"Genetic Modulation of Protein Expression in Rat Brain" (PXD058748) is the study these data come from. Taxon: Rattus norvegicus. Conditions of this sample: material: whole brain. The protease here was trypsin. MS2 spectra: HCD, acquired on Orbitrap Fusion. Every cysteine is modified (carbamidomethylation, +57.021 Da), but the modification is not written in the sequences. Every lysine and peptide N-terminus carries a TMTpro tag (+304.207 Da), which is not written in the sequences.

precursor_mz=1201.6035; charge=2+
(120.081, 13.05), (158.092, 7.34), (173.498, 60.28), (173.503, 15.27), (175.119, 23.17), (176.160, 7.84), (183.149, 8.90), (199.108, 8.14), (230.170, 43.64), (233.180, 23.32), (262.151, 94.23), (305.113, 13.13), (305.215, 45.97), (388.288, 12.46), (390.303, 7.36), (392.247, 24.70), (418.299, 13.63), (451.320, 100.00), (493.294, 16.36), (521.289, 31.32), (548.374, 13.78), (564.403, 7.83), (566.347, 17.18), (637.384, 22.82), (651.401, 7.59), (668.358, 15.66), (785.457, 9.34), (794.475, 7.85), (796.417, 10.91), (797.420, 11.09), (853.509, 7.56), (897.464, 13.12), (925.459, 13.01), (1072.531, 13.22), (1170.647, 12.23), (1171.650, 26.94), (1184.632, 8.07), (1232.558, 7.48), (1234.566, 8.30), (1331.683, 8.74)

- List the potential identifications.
  SEFQEFCPTILQQLDSR, confident

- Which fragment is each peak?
  262.151: y2 | 305.215: whole tag | 521.289: b2 | 392.247: b1 | 175.119: y1 | 493.294: a2 | 668.358: b3 | 1072.531: b6 | 897.464: a5 | 120.081: imm F | 925.459: b5 | 1170.647: y10 | 797.420: b4 M+1 | 796.417: b4 | 1232.558: b7 | 158.092: y1-NH3

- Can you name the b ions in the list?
  b1, b2, b3, b4, b5, b6 and b7.

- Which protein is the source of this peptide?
  Metal cation symporter ZIP14 (Slc39a14, A0A8I6ABU1), residues 111 to 127.